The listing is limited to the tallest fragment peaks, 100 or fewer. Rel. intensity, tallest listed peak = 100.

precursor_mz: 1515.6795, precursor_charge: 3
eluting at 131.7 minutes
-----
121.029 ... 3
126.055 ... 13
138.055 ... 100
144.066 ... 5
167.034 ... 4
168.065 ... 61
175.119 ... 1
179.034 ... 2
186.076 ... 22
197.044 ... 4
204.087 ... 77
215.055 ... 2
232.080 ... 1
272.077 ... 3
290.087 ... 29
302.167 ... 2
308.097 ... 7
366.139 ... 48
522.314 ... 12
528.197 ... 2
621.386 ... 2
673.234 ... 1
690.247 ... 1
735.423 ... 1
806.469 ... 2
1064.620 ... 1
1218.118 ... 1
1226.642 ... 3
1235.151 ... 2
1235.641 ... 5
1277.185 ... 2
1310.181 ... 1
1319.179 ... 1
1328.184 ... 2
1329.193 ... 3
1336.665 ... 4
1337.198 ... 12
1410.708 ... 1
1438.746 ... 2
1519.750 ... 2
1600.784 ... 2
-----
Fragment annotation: nothing assigned
Suggested sequence: unknown
Precursor neutral mass: 4544.017 Da

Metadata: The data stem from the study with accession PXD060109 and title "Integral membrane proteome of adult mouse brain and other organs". Taxon: Mus musculus. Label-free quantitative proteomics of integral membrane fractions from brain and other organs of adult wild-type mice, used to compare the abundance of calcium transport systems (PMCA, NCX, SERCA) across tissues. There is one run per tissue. Sample details: genotype: wild type; material: bladder; extract: integral membrane fraction (carbonate-extracted); time: adult. The protease used was trypsin.